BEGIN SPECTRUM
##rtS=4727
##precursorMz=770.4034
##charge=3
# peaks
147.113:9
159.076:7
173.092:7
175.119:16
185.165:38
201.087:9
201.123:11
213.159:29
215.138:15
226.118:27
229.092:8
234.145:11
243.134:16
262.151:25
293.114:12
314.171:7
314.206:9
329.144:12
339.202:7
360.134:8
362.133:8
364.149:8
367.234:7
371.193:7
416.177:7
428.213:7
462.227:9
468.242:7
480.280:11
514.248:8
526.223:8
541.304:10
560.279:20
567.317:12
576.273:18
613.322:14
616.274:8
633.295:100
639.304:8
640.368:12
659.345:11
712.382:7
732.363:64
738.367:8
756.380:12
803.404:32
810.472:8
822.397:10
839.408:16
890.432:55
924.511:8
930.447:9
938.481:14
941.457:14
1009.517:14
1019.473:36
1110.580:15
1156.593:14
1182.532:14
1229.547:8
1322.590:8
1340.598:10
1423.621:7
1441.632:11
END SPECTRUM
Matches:
#1 LEAEAVVNDVLFAVNNMFVSK, 0.99
Modified residues: none
Molecular formula: C104H165N25O32S
Mass error: +4.8 ppm
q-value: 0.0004
Protein match: GSK3B-interacting protein (GSKIP, Q9P0R6)
Location: 35-55
Organism: Homo sapiens
Measured neutral mass: 2308.188 Da
Stretches of unproven order: L1-E2, E4-A5, N8-D9, V10-L11, N15-M17, F18-V19
Fragment ions:
839.408 y7+
243.134 b2+
215.138 a2+
941.457 b9+
938.481 y8+
613.322 b6+
1156.593 y10+
1009.517 y9+
234.145 y2+
480.280 y4+
822.397 y7-NH3+
147.113 y1+
514.248 b5+
712.382 b7+
314.171 b3+

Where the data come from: The sample was prepared from Homo sapiens. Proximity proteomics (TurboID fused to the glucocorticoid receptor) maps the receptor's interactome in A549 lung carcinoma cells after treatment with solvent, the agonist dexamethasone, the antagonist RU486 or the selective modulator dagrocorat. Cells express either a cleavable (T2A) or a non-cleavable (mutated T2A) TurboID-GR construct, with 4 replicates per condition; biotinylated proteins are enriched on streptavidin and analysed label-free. The digest was prepared with trypsin. The peptide ions were fragmented by HCD; the mass spectrometer was Q Exactive HF.